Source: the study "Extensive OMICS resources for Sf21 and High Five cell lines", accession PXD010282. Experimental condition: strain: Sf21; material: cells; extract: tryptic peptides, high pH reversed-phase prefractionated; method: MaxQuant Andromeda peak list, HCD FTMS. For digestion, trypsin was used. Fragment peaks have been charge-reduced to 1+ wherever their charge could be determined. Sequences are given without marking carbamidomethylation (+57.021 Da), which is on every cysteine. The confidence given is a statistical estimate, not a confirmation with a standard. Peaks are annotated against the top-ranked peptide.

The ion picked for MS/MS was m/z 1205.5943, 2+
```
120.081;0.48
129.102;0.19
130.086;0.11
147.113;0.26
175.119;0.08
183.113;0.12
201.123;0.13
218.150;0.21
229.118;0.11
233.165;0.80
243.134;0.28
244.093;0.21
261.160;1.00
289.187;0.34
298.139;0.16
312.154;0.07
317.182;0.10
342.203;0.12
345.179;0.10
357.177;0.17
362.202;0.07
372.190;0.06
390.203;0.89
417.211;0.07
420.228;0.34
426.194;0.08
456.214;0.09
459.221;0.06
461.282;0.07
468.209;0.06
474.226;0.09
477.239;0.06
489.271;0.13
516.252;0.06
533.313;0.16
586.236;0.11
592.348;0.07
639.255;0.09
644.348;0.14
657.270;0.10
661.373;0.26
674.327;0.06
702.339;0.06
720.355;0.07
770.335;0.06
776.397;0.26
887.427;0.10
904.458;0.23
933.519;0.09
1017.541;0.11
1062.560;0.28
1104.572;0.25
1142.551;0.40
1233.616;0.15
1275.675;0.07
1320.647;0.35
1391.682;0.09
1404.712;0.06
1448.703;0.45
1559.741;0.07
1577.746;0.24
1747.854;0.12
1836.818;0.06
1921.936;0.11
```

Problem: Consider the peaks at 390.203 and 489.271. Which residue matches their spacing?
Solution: A residue mass of 99.068, that of valine (V), matches the observed gap of 99.068.

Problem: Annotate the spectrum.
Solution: b2 261.16 | b3 390.20 | a2 233.17 | imm F 120.08 | y14 1448.70 | y12 1320.65 | y4 420.23 | y3 289.19 | internal LE 243.13 | y7 776.40 | y6 661.37 | y1 147.11 | y10 1104.57 | y15 1577.75 | y8 904.46 | y2 218.15 | internal QD 244.09 | y1-H2O 129.10 | internal LQD 357.18 | y5 533.31 | y11 1233.62 | y6-NH3 644.35 | b4 489.27 | y2-NH3 201.12 | y17 1747.85 | internal LEV 342.20 | y9 1017.54 | y1-NH3 130.09 | internal EV 229.12 | y8-NH3 887.43 | internal SSGL 345.18 | y13 1391.68 | b7 720.36 | y15-H2O 1559.74 | b3-H2O 372.19

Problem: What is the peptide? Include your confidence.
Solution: FLEVSSGLEGASESLQDQLMAAK
Estimated confidence: confident, 99%